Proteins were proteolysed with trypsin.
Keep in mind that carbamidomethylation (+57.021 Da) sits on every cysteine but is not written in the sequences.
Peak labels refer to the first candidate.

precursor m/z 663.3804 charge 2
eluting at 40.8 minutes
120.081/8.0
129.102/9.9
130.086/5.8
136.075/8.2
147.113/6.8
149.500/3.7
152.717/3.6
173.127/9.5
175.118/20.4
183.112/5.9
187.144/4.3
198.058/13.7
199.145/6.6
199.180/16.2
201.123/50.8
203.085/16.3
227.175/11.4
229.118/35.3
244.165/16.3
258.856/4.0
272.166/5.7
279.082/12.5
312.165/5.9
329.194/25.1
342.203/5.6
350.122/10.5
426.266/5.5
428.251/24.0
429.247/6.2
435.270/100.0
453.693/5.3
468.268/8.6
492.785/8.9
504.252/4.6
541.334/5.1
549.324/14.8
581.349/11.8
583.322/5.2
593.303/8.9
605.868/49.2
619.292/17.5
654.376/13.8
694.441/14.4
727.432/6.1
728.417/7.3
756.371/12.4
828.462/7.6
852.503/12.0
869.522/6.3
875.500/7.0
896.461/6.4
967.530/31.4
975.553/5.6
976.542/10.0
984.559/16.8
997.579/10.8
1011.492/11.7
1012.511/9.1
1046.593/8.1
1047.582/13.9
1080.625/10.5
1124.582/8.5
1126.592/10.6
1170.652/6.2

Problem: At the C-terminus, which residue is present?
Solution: It is arginine (R).

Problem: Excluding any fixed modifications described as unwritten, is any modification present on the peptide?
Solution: No reportable modification.

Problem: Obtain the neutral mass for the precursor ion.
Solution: Take the m/z, subtract 1.00728, multiply what remains by 2, and you get 1324.746 Da.

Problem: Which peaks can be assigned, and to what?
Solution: 175.12 [y1 +R] | 329.19 [y3 +PG] | 435.27 [y8(2+)] | 984.56 [y9 +D] | 492.79 [y9(2+)] | 549.32 [y10(2+) +I] | 605.87 [y11(2+) +L] | 229.12 [b2 +DL] | 342.20 [b3 +I] | 997.58 [b9] | 312.17 [y3-17] | 468.27 [y4-17] | 581.35 [y5-17] | 694.44 [y6-17] | 852.50 [y8-17] | 426.27 [y8-18(2+)] | 967.53 [y9-17] | 1080.63 [y10-17] | 201.12 [a2] | 654.38 [parent-18(2+)] | 199.18 [LI-28 internal] | 227.18 [LI internal]

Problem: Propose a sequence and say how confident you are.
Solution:
* DLIDSALLRPGR (99%)

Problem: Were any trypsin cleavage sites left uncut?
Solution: Zero.

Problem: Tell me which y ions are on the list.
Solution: y1, y3, y8, y9, y10 and y11.

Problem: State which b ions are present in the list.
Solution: b2, b3 and b9.

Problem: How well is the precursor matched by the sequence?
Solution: The calculated value is m/z 663.3804, and the resulting error is 0.0 ppm.